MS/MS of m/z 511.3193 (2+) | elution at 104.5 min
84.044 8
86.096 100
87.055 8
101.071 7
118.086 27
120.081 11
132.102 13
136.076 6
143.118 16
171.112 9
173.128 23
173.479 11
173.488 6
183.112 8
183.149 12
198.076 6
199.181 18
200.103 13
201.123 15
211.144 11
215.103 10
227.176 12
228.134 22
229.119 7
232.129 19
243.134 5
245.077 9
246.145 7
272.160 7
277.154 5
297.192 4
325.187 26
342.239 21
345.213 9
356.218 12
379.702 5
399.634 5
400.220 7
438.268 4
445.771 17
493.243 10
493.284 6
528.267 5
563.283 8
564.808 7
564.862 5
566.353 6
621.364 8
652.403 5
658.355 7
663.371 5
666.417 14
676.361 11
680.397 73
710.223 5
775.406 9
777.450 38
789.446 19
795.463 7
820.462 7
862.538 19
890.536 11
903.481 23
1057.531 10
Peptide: ILEPLNPLL [firm]
Mods: none
Calculated mass: 1020.6219 Da
Precursor error: +2.1 ppm
Intensity explained: 47%
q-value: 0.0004
Order taken from the database: P4-L5
Fragment assignments: 132.10 (y1), 342.24 (y3), 666.42 (y6), 795.46 (y7), 227.18 (b2), 356.22 (b3), 566.35 (b5), 680.40 (b6), 777.45 (b7), 890.54 (b8), 438.27 (y4-H2O), 663.37 (b6-NH3), 199.18 (a2), 652.40 (a6), 862.54 (a8), 325.19 (int. PLN), 84.04 (immonium E-H2O), 86.10 (immonium L/I), 87.06 (immonium N)
Probably mixed in: SLAQYLINV (2+), giving 118.09 (y1), 201.12 (b2), 232.13 (y2), 272.16 (b3), 345.21 (y3), 400.22 (b4), 563.28 (b5), 621.36 (y5), 676.36 (b6), 789.45 (b7)

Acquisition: The sample was sourced from Homo sapiens. Sample conditions: run type: fraction series; strain: SK-N-MC expressing HLA-A*02:01; material: cells; health: Ewing sarcoma; treatment: untreated; extract: HLA class I peptides (bb7.2 immunoprecipitation); fraction: 5. The peptides went into the measurement without being digested by a protease. Acquired on Orbitrap Fusion.